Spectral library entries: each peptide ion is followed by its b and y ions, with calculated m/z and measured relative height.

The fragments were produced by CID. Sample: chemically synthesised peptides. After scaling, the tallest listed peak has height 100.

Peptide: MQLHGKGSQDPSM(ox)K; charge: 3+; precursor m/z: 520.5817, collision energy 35
    147.113=1% = y1
    147.578=1% = y2++
    191.094=1% = y3++
    239.620=1% = y4++
    255.628=1% = b4++
    260.106=26% = b2
    284.139=1% = b5++
    294.148=2% = y2
    297.134=1% = y5++
    348.187=2% = b6++
    361.163=1% = y6++
    373.190=10% = b3
    381.180=1% = y3
    404.679=1% = y7++
    420.213=2% = b8++
    433.190=1% = y8++
    478.233=100% = y4
    484.243=4% = b9++
    497.237=2% = y9++
    510.249=12% = b4
    525.748=4% = y10++
    541.756=98% = b10++
    567.271=1% = b5
    590.282=1% = b11++
    593.260=5% = y5
    594.277=37% = y11++
    633.798=10% = b12++
    650.819=62% = y12++
    695.366=3% = b6
    707.316=9% = b13++
    714.849=13% = y13++
    721.319=2% = y6
    752.387=1% = b7
    808.351=1% = y7
    839.419=1% = b8
    865.372=5% = y8
    967.478=1% = b9
    993.467=1% = y9
    1050.488=3% = y10
    1082.505=1% = b10
    1179.557=1% = b11
    1187.547=1% = y11
    1266.590=1% = b12

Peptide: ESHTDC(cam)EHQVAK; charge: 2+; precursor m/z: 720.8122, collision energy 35
    218.150=6% = y2
    317.218=10% = y3
    354.141=17% = b3
    365.627=2% = b6++
    430.148=1% = b7++
    436.208=1% = y7++
    445.277=14% = y4
    455.188=6% = b4
    498.677=4% = b8++
    544.245=8% = y9++
    562.707=10% = b9++
    570.215=11% = b5
    582.336=19% = y5
    612.241=13% = b10++
    612.775=100% = y10++
    647.759=60% = b11++
    656.291=66% = y11++
    730.246=3% = b6
    859.289=15% = b7
    871.409=48% = y7
    986.436=41% = y8
    996.348=20% = b8
    1087.484=54% = y9
    1124.406=14% = b9
    1223.475=21% = b10
    1224.543=9% = y10
    1294.512=13% = b11
    1311.575=1% = y11

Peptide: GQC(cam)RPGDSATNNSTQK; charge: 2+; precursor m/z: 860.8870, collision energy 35
    275.171=1% = y2
    376.219=2% = y3
    463.251=4% = y4
    502.219=9% = b4
    572.744=1% = b11++
    577.294=5% = y5
    629.765=4% = b12++
    656.293=2% = b6
    673.281=2% = b13++
    688.332=3% = y13++
    691.337=4% = y6
    723.805=3% = b14++
    771.320=100% = b7
    787.834=3% = b15++
    792.385=9% = y7
    832.376=1% = y15++
    863.422=1% = y8
    929.389=11% = b9
    950.454=76% = y9
    1030.437=3% = b10
    1065.481=3% = y10
    1144.480=5% = b11
    1219.555=15% = y12
    1258.523=7% = b12
    1345.555=7% = b13
    1375.656=1% = y13
    1446.603=5% = b14
    1535.687=1% = y14
    1574.661=2% = b15

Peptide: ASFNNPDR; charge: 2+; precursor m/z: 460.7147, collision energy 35
    159.076=5% = b2
    175.119=10% = y1
    251.124=2% = y4++
    290.146=3% = y2
    306.145=3% = b3
    308.146=1% = y5++
    381.680=100% = y6++
    387.199=63% = y3
    420.188=11% = b4
    425.196=23% = y7++
    501.242=27% = y4
    534.231=26% = b5
    615.284=33% = y5
    631.283=1% = b6
    746.310=11% = b7
    762.353=22% = y6
    849.385=1% = y7

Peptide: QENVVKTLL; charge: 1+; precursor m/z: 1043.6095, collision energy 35
    346.234=1% = y3
    372.151=2% = b3
    471.220=10% = b4
    474.329=35% = y4
    570.288=31% = b5
    573.397=16% = y5
    672.465=3% = y6
    698.383=14% = b6
    786.508=13% = y7
    799.431=18% = b7
    912.515=100% = b8
    915.551=1% = y8

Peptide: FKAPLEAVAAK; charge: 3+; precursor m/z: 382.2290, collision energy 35
    145.097=1% = y3++
    147.113=6% = y1
    174.108=1% = b3++
    194.631=6% = y4++
    218.150=14% = y2
    222.634=2% = b4++
    230.150=12% = y5++
    276.171=10% = b2
    279.176=19% = b5++
    289.187=59% = y3
    294.671=5% = y6++
    343.697=85% = b6++
    347.208=2% = b3
    351.213=1% = y7++
    388.255=30% = y4
    399.740=2% = y8++
    428.750=20% = b8++
    435.258=21% = y9++
    444.261=17% = b4
    459.293=100% = y5
    464.269=6% = b9++
    499.306=8% = y10++
    499.787=6% = b10++
    557.345=21% = b5
    588.335=48% = y6
    686.387=15% = b6
    701.419=1% = y7
    757.424=11% = b7
    798.472=1% = y8
    856.493=1% = b8
    869.509=1% = y9
    927.530=1% = b9